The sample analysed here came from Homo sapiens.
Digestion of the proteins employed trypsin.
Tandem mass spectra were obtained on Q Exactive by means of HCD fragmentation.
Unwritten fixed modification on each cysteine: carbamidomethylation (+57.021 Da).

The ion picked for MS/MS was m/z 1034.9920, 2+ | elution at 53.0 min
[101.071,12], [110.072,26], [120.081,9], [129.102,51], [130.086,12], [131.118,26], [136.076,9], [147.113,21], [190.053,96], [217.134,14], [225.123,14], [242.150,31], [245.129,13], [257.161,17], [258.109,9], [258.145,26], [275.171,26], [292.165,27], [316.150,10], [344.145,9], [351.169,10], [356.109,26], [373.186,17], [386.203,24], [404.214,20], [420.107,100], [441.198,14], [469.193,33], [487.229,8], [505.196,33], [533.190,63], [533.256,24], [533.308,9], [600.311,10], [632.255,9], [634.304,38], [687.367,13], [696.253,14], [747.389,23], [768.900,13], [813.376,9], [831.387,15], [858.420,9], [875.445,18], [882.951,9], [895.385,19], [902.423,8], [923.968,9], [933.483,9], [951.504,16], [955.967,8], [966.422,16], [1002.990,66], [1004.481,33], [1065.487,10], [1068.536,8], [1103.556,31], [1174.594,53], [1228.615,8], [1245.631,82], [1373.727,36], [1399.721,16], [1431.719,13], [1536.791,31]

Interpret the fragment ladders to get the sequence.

A neutral mass of 2067.969 Da follows from the precursor at m/z 1034.9920 with charge 2+.

y series, read from the C-terminus, starting from water plus a proton (19.018):
y1 147.113: +128.095 = K
y2 275.171: +128.058 = Q
y3 404.214: +129.043 = E
y4 533.256: +129.042 = E
y5 634.304: +101.048 = T
y6 747.389: +113.085 = L/I
y7 875.445: +128.056 = Q
y8 1004.481: +129.036 = E
y9 1103.556: +99.075 = V
y10 1174.594: +71.038 = A
y11 1245.631: +71.037 = A
y12 1373.727: +128.096 = K
y13 1536.791: +163.064 = Y
Delta (MH+ - last y): 532.19 = unidentified residues

The b-ion series, read from the N-terminus, with a start of 1.007 (one proton):
b1 190.053: +189.046 = M(+15.99) with the terminal +42.01
b3 420.107: +230.054 = a gap consistent with D + D
b4 533.190: +113.083 = L/I
b5 696.253: +163.063 = Y
b7 895.385: +199.132 = a gap that may be A + K (this step gives no order)
b8 966.422: +71.037 = A
b9 1065.487: +99.065 = V

The steps fix [Acetyl]-M[Oxidation]<gap 230.054>LYKAAVEQLTEEQK, where a mass stands for residues that they leave open. Read L as L or I.

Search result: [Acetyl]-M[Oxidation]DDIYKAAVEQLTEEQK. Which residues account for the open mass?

DD weighs 230.054, for the gap of 230.054.
The peptide's calculated mass is 2067.967 Da.

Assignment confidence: 99%
Assigned peaks:
immonium Q	101.07
y1-H2O	129.10
y1-NH3	130.09
immonium Y	136.08
y1	147.11
b1	190.05
internal QL	242.15
y2-H2O	257.16
internal EQ	258.11
y2-NH3	258.15
y2	275.17
internal YK	292.17
internal DDI	344.15
b3-CH4SO	356.11
y3-H2O	386.20
y3	404.21
b3	420.11
b4-CH4SO	469.19
a4	505.20
b4	533.19
y4	533.26
b5-CH4SO	632.26
y5	634.30
y12^2	687.37
b5	696.25
y6	747.39
y13^2	768.90
b7-CH4SO	831.39
y7-NH3	858.42
y7	875.45
y15^2	882.95
b7	895.39
b8-CH4SO	902.42
b8	966.42
precursor-CH4SO^2	1002.99
y8	1004.48
b9	1065.49
y9	1103.56
y10	1174.59
y11-NH3	1228.62
y11	1245.63
y12	1373.73
y13	1536.79